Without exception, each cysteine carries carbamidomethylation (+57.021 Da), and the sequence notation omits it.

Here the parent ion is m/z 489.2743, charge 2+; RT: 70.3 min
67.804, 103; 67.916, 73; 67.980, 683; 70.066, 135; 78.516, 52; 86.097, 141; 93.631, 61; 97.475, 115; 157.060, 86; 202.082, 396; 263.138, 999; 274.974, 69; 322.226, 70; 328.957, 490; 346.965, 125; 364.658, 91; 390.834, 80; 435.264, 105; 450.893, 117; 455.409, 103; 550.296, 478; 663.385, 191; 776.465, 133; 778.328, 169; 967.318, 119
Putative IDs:
- SNLIDFLR	very high
Modifications: none
Chemical formula: C44H72N12O13
Theoretical neutral mass: 976.5342 Da
Mass error: -0.1 ppm
Explained intensity: 26%
Cleavages seen: 3 of 7
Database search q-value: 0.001
From protein: TFIIF beta subunit HTH domain-containing protein (GSPATT00008734001, A0CNC5)
Residues: 157-164
Neutral mass: 976.534 Da
Residues whose order the peaks leave open: S1-N2, D5-R8
Peak labels:
- y4, 550.296
- b2, 202.082
- y5, 663.385
- L/I immonium, 86.097
- y6, 776.465

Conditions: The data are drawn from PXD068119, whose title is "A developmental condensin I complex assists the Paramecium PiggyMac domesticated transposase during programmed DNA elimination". The sample originates from Paramecium tetraurelia. Enzyme: trypsin. Measured on timsTOF Pro 2.